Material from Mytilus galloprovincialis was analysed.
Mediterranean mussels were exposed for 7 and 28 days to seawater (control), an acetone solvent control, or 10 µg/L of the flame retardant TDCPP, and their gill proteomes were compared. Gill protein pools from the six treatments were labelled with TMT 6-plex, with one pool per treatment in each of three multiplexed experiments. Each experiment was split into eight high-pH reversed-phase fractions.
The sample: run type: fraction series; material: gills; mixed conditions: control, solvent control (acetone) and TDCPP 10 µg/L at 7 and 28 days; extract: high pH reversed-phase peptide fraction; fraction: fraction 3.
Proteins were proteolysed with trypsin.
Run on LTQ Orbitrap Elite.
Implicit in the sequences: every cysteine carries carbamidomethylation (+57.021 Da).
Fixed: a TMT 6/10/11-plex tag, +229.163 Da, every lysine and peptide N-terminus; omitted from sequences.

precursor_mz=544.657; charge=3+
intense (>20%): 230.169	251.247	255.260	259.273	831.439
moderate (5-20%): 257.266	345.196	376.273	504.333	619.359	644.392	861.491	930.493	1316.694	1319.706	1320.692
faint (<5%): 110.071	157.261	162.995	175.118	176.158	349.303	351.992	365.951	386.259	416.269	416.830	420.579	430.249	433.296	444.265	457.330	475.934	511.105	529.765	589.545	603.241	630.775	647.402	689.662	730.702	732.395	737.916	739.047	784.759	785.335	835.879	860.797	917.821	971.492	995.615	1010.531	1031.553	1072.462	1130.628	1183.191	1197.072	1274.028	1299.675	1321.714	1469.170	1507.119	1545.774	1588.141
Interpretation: DVKPDDAGK
Match confidence: 99%
Competing matches: none
Matched intensity: 21% | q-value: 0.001 | Order not fixed by the main ion series: P4-D5
Fragment assignments: whole tag at 230.169; b1 at 345.196; y1 at 376.273; a2 at 416.269; y2 at 433.296; b2 at 444.265; y3 at 504.333; y4 at 619.359; y8^2+ at 644.392; y6 at 831.439